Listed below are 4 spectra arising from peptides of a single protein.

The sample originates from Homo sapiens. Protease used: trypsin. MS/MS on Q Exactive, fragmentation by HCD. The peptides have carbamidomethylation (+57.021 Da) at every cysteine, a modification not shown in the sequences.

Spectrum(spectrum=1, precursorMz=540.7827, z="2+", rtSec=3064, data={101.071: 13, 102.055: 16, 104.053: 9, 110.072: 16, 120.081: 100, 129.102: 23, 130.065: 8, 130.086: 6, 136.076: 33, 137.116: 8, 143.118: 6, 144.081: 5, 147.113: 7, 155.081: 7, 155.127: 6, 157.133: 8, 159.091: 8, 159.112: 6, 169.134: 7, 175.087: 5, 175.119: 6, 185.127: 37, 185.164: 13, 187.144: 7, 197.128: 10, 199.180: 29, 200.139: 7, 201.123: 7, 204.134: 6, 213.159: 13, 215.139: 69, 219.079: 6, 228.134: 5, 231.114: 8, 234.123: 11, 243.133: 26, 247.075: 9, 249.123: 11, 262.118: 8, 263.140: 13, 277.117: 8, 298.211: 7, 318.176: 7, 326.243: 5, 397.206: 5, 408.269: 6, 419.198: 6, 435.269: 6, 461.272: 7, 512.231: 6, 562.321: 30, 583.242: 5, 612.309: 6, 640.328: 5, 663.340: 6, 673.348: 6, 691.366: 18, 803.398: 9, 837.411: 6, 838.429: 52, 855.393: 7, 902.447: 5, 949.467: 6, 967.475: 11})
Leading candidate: LEFETYLR(+10.01), secure, 99%
Assigned peaks: 185.127 -> y(1) | 298.211 -> y(2) | 461.272 -> y(3) | 562.321 -> y(4) | 691.366 -> y(5) | 838.429 -> y(6) | 967.475 -> y(7) | 243.133 -> b(2) | 673.348 -> y(5)-18 | 949.467 -> y(7)-18 | 215.139 -> a(2) | 249.123 -> internal EF-28 | 277.117 -> internal EF | 102.055 -> imm E | 120.081 -> imm F | 136.076 -> imm Y

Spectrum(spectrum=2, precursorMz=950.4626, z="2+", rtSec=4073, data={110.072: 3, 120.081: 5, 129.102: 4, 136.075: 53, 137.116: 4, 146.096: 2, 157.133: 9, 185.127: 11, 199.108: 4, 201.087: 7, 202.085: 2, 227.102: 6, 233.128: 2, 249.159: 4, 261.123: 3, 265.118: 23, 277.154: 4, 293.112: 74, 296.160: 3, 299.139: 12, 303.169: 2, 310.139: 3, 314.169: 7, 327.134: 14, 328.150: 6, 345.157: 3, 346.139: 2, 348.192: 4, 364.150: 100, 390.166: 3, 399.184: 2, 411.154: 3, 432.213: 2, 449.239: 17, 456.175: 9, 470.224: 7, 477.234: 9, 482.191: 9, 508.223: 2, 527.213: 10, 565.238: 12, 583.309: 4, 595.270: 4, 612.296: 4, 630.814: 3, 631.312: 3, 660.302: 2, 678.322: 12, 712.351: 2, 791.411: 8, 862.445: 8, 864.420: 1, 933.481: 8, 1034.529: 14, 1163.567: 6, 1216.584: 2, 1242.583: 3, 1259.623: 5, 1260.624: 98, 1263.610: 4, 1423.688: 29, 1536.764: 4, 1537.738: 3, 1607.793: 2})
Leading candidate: YEAIYPETAAILGYCR(+10.01), secure, 99%
Assigned peaks: 185.127 -> y(1) | 345.157 -> y(2) | 508.223 -> y(3) | 565.238 -> y(4) | 678.322 -> y(5) | 791.411 -> y(6) | 862.445 -> y(7) | 933.481 -> y(8) | 1034.529 -> y(9) | 1163.567 -> y(10) | 1260.624 -> y(11) | 630.814 -> y(11)(2+) | 1423.688 -> y(12) | 712.351 -> y(12)(2+) | 1536.764 -> y(13) | 1607.793 -> y(14) | 293.112 -> b(2) | 364.150 -> b(3) | 477.234 -> b(4) | 346.139 -> b(3)-18 | 1537.738 -> b(14)-18 | 265.118 -> a(2) | 449.239 -> a(4) | 199.108 -> internal PE-28 | 201.087 -> internal EA | 227.102 -> internal PE | 233.128 -> internal YP-28 | 249.159 -> internal IY-28 | 261.123 -> internal YP | 277.154 -> internal IY | 296.160 -> internal EAI-18 | 310.139 -> internal PET-18 | 314.169 -> internal EAI | 328.150 -> internal PET | 348.192 -> internal AIY | 390.166 -> internal YPE | 399.184 -> internal PETA | 470.224 -> internal PETAA | 583.309 -> internal PETAAI | 136.075 -> imm Y | 631.312 -> y(11)(2+) M+1

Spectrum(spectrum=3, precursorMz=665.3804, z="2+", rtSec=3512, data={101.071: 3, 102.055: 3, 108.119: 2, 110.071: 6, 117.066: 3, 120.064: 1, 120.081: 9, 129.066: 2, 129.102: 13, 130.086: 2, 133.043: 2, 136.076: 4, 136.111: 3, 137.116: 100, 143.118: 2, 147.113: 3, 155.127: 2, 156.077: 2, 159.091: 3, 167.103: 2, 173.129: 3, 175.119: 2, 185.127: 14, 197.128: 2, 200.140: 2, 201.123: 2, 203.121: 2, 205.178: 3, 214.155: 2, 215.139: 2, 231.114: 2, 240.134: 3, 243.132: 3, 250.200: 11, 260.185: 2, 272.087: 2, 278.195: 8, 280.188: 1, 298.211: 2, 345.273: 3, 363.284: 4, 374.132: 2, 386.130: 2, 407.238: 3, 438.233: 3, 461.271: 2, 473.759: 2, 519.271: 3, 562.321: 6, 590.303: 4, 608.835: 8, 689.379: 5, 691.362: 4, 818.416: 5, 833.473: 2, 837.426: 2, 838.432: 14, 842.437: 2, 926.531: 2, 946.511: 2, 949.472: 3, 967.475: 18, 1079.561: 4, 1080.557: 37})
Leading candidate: IK(+8.01)LEFETYLR(+10.01), secure, 99%
Assigned peaks: 185.127 -> y(1) | 298.211 -> y(2) | 461.271 -> y(3) | 562.321 -> y(4) | 691.362 -> y(5) | 838.432 -> y(6) | 967.475 -> y(7) | 1080.557 -> y(8) | 608.835 -> y(9)(2+) | 250.200 -> b(2) | 363.284 -> b(3) | 949.472 -> y(7)-18 | 345.273 -> b(3)-18 | 102.055 -> imm E | 120.081 -> imm F | 136.076 -> imm Y

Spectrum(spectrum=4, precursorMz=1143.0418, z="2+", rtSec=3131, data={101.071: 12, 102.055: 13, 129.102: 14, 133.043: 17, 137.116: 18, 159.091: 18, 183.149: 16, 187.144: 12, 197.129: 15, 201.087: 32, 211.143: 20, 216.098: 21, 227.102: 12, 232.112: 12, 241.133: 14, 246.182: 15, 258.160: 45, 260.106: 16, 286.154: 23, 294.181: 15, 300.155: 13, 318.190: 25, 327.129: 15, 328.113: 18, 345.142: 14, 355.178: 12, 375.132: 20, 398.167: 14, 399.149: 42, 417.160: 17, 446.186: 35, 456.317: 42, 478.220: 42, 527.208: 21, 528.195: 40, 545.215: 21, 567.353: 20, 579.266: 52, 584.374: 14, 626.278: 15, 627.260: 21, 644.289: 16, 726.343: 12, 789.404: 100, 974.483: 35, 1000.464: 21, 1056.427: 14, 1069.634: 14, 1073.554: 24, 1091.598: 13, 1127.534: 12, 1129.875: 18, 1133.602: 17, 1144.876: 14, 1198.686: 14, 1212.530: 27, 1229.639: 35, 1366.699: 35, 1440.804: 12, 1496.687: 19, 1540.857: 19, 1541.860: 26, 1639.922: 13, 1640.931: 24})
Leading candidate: WVCVDCVHGVVGQPLTCYK(+8.01), secure, 99%
Assigned peaks: 318.190 -> y(2) | 478.220 -> y(3) | 579.266 -> y(4) | 789.404 -> y(6) | 974.483 -> y(8) | 1073.554 -> y(9) | 1229.639 -> y(11) | 1366.699 -> y(12) | 1000.464 -> y(17)(2+) | 286.154 -> b(2) | 446.186 -> b(3) | 1056.427 -> b(8) | 1212.530 -> b(10) | 1496.687 -> b(13) | 137.116 -> y(1)-18 | 258.160 -> a(2) | 375.132 -> internal CVD | 101.071 -> imm Q | 133.043 -> imm C(cam) | 159.091 -> imm W

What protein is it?
DNA repair protein complementing XP-C cells (XPC, Q01831).

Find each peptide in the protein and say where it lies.
IKLEFETYLR (182-191), LEFETYLR (184-191), WVCVDCVHGVVGQPLTCYK (542-560), YEAIYPETAAILGYCR (656-671).

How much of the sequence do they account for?
5%, that is 45 of 940 residues.